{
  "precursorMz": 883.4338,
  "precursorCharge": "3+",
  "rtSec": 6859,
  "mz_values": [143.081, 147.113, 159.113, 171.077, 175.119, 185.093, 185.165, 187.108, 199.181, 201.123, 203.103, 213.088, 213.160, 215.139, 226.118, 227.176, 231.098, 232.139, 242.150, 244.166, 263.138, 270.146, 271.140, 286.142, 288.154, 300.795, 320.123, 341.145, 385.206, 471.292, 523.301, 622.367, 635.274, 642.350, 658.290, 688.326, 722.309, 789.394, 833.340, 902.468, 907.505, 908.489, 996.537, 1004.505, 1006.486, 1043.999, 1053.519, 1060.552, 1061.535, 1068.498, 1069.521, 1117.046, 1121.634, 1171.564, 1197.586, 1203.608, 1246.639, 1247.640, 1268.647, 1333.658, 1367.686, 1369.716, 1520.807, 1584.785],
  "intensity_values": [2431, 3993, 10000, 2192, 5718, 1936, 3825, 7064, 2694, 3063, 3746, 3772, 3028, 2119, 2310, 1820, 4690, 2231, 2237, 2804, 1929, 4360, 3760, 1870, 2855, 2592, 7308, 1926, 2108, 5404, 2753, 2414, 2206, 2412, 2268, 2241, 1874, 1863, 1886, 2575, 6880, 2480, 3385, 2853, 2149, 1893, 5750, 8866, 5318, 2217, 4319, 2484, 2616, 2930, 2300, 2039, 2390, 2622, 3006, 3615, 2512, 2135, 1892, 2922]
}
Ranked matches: {"SVTEFNGDTITNTM(+15.99)TLGDIVYK(+57.02)R": "low, 40%"}
What each peak is: a2 159.113; b2 187.108; y7 907.505; y1 175.119; b3-H2O 270.146; y13 1584.785; b3 288.154; y3 523.301; y9 1121.634; y4 622.367; y11 1369.716; int. GDIV 385.206; y13-CH4SO 1520.807; b8-NH3 833.340; int. LGD 286.142

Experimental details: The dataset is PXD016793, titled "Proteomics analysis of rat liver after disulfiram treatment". Material from Rattus norvegicus was analysed. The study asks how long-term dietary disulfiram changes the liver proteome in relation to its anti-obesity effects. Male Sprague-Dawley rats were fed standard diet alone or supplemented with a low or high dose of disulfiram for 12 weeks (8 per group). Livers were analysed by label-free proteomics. Conditions of this sample: strain: Sprague-Dawley; material: liver; treatment: disulfiram; dose: 100 mg/kg body weight; medium: standard diet; time: 12 weeks. Proteins were cut into peptides with trypsin. Measured on Q Exactive (HCD).